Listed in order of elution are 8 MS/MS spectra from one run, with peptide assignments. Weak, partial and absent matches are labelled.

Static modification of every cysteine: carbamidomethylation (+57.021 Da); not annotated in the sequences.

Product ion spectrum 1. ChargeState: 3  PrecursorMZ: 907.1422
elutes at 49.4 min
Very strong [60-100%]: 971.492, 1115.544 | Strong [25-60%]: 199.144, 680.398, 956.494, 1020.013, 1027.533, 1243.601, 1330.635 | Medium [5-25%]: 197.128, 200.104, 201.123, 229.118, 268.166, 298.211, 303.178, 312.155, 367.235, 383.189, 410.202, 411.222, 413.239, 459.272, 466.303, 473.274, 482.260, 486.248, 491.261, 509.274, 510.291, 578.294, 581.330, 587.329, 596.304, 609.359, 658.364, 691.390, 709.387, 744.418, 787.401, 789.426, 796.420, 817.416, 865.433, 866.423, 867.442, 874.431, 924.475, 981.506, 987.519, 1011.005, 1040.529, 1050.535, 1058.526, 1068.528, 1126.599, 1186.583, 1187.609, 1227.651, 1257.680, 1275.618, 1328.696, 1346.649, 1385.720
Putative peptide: VVVDPVAPPAGSVSLSGAGSPSEAGAGVGAR picked at isotope +1
How sure: near certain, 99%
Modifications: none
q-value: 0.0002
Observed mass: 2718.405 Da (M+1 peak)
Ions assigned:
| m/z | ion |
|---|---|
| 303.178 | y3 |
| 459.272 | y5 |
| 587.329 | y7 |
| 658.364 | y8 |
| 787.401 | y9 |
| 874.431 | y10 |
| 971.492 | y11 |
| 486.248 | y11++ |
| 1058.526 | y12 |
| 1115.544 | y13 |
| 1186.583 | y14 |
| 1243.601 | y15 |
| 1330.635 | y16 |
| 1020.013 | y24++ |
| 199.144 | b2 |
| 298.211 | b3 |
| 413.239 | b4 |
| 510.291 | b5 |
| 609.359 | b6 |
| 680.398 | b7 |
| 1011.005 | y24-H2O++ |
| 1257.680 | b14-H2O |
| 197.128 | PV internal |
| 200.104 | AGA internal |
| 201.123 | SL internal |
| 268.166 | PVA internal |
| 312.155 | VDP internal |
| 410.202 | PPAGS internal |
| 411.222 | VVDP internal |
| 509.274 | PPAGSV internal |

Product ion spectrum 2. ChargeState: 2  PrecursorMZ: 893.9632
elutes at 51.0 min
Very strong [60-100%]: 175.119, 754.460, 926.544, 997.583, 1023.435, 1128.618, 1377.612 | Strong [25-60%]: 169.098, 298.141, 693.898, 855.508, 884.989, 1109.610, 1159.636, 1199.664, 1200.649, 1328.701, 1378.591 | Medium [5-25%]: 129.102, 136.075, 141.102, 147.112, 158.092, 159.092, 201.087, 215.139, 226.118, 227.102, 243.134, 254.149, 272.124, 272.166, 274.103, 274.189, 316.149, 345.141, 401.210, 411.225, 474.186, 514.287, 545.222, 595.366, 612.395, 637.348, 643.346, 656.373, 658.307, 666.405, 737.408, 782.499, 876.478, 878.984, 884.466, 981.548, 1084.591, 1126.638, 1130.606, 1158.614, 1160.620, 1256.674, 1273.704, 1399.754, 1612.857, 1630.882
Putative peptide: LSDAAEAMAATPGALQLR picked at isotope +1
How sure: near certain, 99%
Modifications: none
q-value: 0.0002
Observed mass: 1785.912 Da (M+1 peak)
Ions assigned:
| m/z | ion |
|---|---|
| 175.119 | y1 |
| 754.460 | y7 |
| 855.508 | y8 |
| 926.544 | y9 |
| 997.583 | y10 |
| 1128.618 | y11 |
| 1199.664 | y12 |
| 1328.701 | y13 |
| 1399.754 | y14 |
| 316.149 | b3 |
| 658.307 | b7 |
| 158.092 | y1-NH3 |
| 298.141 | b3-H2O |
| 884.466 | p-H2O++ |
| 201.087 | AE internal |
| 226.118 | PGA internal |
| 272.124 | AAE internal |
| 274.103 | SDA internal |
| 345.141 | SDAA internal |

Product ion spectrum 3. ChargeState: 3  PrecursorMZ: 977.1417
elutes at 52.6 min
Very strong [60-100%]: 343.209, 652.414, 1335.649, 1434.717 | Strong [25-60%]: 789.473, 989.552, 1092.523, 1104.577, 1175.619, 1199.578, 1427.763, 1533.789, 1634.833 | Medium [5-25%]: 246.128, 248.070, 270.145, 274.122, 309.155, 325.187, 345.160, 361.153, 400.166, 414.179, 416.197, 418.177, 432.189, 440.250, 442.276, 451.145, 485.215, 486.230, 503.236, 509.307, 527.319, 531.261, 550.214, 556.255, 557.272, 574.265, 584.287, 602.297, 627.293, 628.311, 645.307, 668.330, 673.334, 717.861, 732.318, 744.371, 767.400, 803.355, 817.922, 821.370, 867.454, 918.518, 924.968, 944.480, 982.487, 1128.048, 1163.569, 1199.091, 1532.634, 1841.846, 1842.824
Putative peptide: AVSCLAAAGYDDVTVVCADAEHPIVPAR picked at isotope +2
How sure: near certain, 99%
Modifications: only the fixed ones
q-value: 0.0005
Observed mass: 2928.403 Da (M+2 peak)
Ions assigned:
| m/z | ion |
|---|---|
| 343.209 | y3 |
| 442.276 | y4 |
| 652.414 | y6 |
| 789.473 | y7 |
| 918.518 | y8 |
| 989.552 | y9 |
| 1104.577 | y10 |
| 1175.619 | y11 |
| 1335.649 | y12 |
| 668.330 | y12++ |
| 1434.717 | y13 |
| 717.861 | y13++ |
| 1533.789 | y14 |
| 767.400 | y14++ |
| 1634.833 | y15 |
| 817.922 | y15++ |
| 867.454 | y16++ |
| 924.968 | y17++ |
| 982.487 | y18++ |
| 1092.523 | y20++ |
| 1128.048 | y21++ |
| 1163.569 | y22++ |
| 1199.091 | y23++ |
| 418.177 | b4 |
| 531.261 | b5 |
| 602.297 | b6 |
| 673.334 | b7 |
| 744.371 | b8 |
| 400.166 | b4-H2O |
| 584.287 | b6-H2O |
| 246.128 | CL-CO internal |
| 248.070 | SC internal |
| 274.122 | CL internal |
| 345.160 | CLA internal |
| 361.153 | SCL internal |
| 416.197 | CLAA internal |
| 432.189 | SCLA internal |
| 451.145 | GYDD internal |

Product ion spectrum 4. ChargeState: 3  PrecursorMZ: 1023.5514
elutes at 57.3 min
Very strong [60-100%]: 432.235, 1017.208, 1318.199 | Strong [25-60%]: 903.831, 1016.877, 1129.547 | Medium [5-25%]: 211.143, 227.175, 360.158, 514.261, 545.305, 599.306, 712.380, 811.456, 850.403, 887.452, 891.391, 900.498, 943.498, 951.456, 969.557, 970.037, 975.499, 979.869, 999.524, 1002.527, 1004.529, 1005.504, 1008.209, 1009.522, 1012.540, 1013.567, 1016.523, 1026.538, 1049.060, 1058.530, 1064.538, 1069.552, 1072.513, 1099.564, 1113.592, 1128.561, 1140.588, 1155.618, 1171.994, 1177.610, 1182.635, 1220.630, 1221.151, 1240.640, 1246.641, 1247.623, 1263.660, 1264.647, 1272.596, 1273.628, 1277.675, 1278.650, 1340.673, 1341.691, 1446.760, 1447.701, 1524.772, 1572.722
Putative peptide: ELDRLSQQVLGTLGTVARPSGMPIDAWR picked at isotope +2
How sure: very likely, 90%
Modifications: none
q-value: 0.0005
Observed mass: 3067.632 Da (M+2 peak)
Ions assigned:
| m/z | ion |
|---|---|
| 432.235 | y3 |
| 1129.547 | y10 |
| 999.524 | y19++ |
| 1049.060 | y20++ |
| 1220.630 | y23++ |
| 903.831 | y25+++ |
| 979.869 | y27+++ |
| 514.261 | b4 |
| 1069.552 | b9 |
| 1182.635 | b10 |
| 969.557 | b18++ |
| 1155.618 | b22++ |
| 1318.199 | b25++ |
| 1446.760 | b27++ |
| 1016.877 | p-H2O+++ |
| 1017.208 | p-NH3+++ |
| 211.143 | PI internal |

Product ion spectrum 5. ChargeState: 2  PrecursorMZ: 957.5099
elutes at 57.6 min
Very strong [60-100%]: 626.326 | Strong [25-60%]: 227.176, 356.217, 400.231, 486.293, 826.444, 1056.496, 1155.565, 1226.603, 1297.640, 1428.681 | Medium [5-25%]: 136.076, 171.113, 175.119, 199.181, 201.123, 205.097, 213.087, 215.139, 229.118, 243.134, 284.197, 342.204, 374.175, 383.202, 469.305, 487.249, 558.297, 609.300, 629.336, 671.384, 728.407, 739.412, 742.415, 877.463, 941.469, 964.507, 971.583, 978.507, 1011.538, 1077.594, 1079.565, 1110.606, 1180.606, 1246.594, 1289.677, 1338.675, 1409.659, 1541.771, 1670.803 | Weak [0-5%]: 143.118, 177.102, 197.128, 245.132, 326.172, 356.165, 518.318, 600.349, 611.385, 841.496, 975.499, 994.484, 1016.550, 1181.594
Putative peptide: SYFPLVVLHDVGWPAGR picked at isotope +1
How sure: long shot, 30%
Could also be: AGGRELVRTGSPYAVAPGR [long shot, 20%]
The evidence is split between these peptides.
Observed mass: 1913.005 Da (M+1 peak)
Ions assigned, taking the likeliest candidate:
| m/z | ion |
|---|---|
| 175.119 | y1 |
| 400.231 | y4 |
| 994.484 | y9 |
| 383.202 | y4-NH3 |
| 136.076 | immonium Y |

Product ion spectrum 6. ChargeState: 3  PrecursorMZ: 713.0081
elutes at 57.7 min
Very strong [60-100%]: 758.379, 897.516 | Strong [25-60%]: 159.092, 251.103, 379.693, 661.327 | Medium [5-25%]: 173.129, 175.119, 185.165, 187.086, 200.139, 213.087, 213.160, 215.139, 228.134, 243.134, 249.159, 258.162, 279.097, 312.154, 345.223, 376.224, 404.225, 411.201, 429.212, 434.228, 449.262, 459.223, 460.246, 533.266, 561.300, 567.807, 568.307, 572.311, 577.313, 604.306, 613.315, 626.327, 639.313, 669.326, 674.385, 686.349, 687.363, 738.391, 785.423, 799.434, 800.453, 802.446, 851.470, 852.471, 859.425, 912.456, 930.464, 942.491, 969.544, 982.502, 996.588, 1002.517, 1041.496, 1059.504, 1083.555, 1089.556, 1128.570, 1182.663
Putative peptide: DYPDVFLN[Deamidated]LEATPGAESAAR
How sure: very likely, 85%
Could also be: DYPDVFLNLEATPGAESAAR picked at isotope +1 [long shot, 5%]
A deamidated peptide is hard to tell from a heavier isotope of the unmodified one.
Modifications: deamidation on N8
Observed mass: 2136.002 Da
Ions assigned, taking the likeliest candidate:
| m/z | ion |
|---|---|
| 175.119 | y1 |
| 404.225 | y4 |
| 533.266 | y5 |
| 604.306 | y6 |
| 661.327 | y7 |
| 758.379 | y8 |
| 379.693 | y8++ |
| 859.425 | y9 |
| 930.464 | y10 |
| 1059.504 | y11 |
| 279.097 | b2 |
| 912.456 | y10-H2O |
| 1041.496 | y11-H2O |
| 251.103 | a2 |
| 312.154 | PDV internal |
| 459.223 | PDVF internal |
| 572.311 | PDVFL internal |

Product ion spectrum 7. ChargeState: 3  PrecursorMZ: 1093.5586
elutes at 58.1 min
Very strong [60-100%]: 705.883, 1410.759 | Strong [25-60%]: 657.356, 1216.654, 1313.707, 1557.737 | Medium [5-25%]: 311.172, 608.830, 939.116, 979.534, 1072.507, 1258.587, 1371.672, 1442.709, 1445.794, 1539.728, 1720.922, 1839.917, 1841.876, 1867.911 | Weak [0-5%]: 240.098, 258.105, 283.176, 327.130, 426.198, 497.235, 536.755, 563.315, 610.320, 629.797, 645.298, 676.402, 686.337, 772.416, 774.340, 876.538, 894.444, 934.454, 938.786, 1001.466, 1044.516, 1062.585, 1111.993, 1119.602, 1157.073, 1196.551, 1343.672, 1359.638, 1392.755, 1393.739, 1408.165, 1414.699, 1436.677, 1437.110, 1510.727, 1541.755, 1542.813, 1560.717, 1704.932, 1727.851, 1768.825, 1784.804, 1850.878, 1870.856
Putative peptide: ERFPDELNAWLADPNVPPPGGESLISTVTR picked at isotope +1
How sure: near certain, 99%
Modifications: none
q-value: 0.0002
Observed mass: 3277.654 Da (M+1 peak)
Ions assigned:
| m/z | ion |
|---|---|
| 563.315 | y5 |
| 676.402 | y6 |
| 1062.585 | y10 |
| 1119.602 | y11 |
| 1216.654 | y12 |
| 608.830 | y12++ |
| 1313.707 | y13 |
| 657.356 | y13++ |
| 1410.759 | y14 |
| 705.883 | y14++ |
| 1720.922 | y17 |
| 645.298 | b5 |
| 774.340 | b6 |
| 1001.466 | b8 |
| 1072.507 | b9 |
| 536.755 | b9++ |
| 1258.587 | b10 |
| 629.797 | b10++ |
| 1371.672 | b11 |
| 686.337 | b11++ |
| 1442.709 | b12 |
| 1557.737 | b13 |
| 1768.825 | b15 |
| 1867.911 | b16 |
| 934.454 | b16++ |
| 1392.755 | y14-H2O |
| 1393.739 | y14-NH3 |
| 1414.699 | y27-NH3++ |
| 1539.728 | b13-H2O |
| 1850.878 | b16-NH3 |
| 1044.516 | a9 |
| 1343.672 | a11 |
| 311.172 | PNV internal |
| 327.130 | DPN internal |
| 426.198 | DPNV internal |

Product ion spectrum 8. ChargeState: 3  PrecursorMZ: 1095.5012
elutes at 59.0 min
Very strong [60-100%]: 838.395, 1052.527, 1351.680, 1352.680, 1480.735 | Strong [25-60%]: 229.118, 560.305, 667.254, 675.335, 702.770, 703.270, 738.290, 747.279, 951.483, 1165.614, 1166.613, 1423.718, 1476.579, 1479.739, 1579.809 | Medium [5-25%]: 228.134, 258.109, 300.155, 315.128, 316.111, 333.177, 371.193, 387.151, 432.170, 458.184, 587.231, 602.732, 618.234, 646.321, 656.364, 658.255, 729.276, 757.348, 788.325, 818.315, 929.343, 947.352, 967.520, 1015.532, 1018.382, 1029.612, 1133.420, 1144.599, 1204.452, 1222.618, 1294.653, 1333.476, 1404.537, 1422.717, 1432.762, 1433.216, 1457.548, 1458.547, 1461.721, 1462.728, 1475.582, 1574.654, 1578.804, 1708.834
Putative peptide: SSAGEDAEAEADAEAAVEVGAGELTIYDNLDAK picked at isotope +3
How sure: near certain, 99%
Modifications: none
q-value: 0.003
Observed mass: 3283.482 Da (M+3 peak)
Ions assigned:
| m/z | ion |
|---|---|
| 333.177 | y3 |
| 560.305 | y5 |
| 675.335 | y6 |
| 838.395 | y7 |
| 951.483 | y8 |
| 1052.527 | y9 |
| 1165.614 | y10 |
| 1294.653 | y11 |
| 1351.680 | y12 |
| 1422.717 | y13 |
| 1479.739 | y14 |
| 1578.804 | y15 |
| 432.170 | b5 |
| 618.234 | b7 |
| 747.279 | b8 |
| 818.315 | b9 |
| 947.352 | b10 |
| 1018.382 | b11 |
| 1133.420 | b12 |
| 1204.452 | b13 |
| 1404.537 | b15 |
| 1475.582 | b16 |
| 1574.654 | b17 |
| 1461.721 | y14-H2O |
| 1462.728 | y14-NH3 |
| 729.276 | b8-H2O |
| 929.343 | b10-H2O |
| 1457.548 | b16-H2O |
| 228.134 | NL internal |
| 229.118 | VE internal |
| 258.109 | AGE internal |
| 300.155 | AVE internal |
| 315.128 | GAGE internal |
| 371.193 | EAAV internal |
| 387.151 | DAEA internal |
| 1166.613 | y10 13C |
| 1352.680 | y12 13C |
| 1423.718 | y13 13C |
| 1458.547 | b16-H2O 13C |
| 1476.579 | b16 13C |
| 1480.735 | y14 13C |
| 1579.809 | y15 13C |

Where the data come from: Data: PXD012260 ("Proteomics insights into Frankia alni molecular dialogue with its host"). The analysed material came from Frankia alni ACN14a. The sample: strain: ACN14a. The protease used was trypsin. Acquisition was done on Q Exactive.